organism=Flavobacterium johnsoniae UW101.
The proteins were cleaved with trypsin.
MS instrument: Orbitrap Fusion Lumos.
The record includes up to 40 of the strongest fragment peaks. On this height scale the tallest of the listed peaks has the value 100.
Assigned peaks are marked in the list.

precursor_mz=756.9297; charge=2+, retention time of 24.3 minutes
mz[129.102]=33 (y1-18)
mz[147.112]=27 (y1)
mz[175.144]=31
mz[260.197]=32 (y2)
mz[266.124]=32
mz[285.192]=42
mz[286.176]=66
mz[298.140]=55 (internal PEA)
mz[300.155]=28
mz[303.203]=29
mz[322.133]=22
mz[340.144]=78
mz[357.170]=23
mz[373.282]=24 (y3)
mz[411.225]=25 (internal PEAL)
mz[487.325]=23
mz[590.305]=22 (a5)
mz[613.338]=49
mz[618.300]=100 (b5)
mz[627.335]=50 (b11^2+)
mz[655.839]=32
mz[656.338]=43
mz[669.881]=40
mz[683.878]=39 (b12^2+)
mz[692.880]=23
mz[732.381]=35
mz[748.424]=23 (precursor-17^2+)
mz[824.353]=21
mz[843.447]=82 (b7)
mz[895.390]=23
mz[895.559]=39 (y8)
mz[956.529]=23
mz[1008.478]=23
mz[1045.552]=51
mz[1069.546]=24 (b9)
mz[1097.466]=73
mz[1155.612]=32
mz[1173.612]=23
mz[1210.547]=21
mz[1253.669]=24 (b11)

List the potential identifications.
1) FRGQEPKPEALLK (prob. 99%)